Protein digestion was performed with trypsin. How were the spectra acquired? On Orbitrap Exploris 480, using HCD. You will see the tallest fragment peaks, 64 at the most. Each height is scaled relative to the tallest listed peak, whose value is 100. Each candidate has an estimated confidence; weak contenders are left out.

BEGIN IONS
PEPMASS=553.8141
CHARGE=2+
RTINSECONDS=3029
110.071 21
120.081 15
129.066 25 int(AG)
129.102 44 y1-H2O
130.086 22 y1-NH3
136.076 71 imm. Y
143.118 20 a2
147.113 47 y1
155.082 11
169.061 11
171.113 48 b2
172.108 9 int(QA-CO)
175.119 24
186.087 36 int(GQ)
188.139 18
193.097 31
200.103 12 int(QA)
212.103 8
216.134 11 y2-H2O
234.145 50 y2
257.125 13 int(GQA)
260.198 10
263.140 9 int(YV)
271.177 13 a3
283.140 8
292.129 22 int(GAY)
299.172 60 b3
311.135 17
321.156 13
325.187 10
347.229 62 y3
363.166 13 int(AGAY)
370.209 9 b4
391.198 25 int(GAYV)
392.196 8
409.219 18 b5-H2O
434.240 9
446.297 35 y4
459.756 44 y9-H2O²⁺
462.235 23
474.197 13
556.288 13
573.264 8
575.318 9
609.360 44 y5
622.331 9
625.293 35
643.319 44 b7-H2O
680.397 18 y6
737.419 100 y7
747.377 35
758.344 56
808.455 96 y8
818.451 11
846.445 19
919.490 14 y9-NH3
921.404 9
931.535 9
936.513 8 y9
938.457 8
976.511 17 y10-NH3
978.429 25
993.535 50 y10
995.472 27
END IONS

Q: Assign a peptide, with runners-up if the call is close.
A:
1. LGQAGAYVLSK, 99%

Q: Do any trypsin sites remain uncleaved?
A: None were missed.

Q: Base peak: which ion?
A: Ion y7 is the peak at m/z 737.419: the last 7 residues (GAYVLSK), charge 1+.